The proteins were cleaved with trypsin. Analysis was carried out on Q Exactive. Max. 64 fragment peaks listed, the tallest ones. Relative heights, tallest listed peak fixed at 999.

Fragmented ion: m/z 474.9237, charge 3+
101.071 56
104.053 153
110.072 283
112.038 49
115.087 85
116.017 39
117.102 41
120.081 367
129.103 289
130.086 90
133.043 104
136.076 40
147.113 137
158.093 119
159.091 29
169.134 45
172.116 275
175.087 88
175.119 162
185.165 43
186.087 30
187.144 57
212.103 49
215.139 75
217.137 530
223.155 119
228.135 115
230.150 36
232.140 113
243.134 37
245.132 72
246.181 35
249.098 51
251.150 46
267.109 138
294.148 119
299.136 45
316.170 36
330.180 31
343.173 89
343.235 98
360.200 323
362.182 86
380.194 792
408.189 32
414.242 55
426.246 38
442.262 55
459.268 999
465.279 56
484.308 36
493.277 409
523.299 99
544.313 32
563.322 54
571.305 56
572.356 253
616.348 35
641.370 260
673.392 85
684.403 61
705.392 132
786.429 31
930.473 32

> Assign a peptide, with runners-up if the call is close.
IEHIPC[Carbamidomethyl]TIVQGR
Probability correct: 0.99

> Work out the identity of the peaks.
{"Imm-Q": 101.071, "Imm-H": 110.072, "Imm-C(cam)": 133.043, "y1-NH3": 158.093, "y1": 175.119, "QG internal": 186.087, "a2": 215.139, "HI-CO internal": 223.155, "VQ internal": 228.135, "y2": 232.140, "b2": 243.134, "EH-H2O internal": 249.098, "HI internal": 251.150, "EH internal": 267.109, "y3-NH3": 343.173, "y3": 360.200, "b3-H2O": 362.182, "b3": 380.194, "y4": 459.268, "b4": 493.277, "y5": 572.356}

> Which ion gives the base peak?
It is y4 at m/z 459.268: the last 4 residues (VQGR), charge 1+.

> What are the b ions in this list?
b2, b3 and b4.

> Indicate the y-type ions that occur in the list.
y1, y2, y3, y4 and y5.

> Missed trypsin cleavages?
No missed cleavages.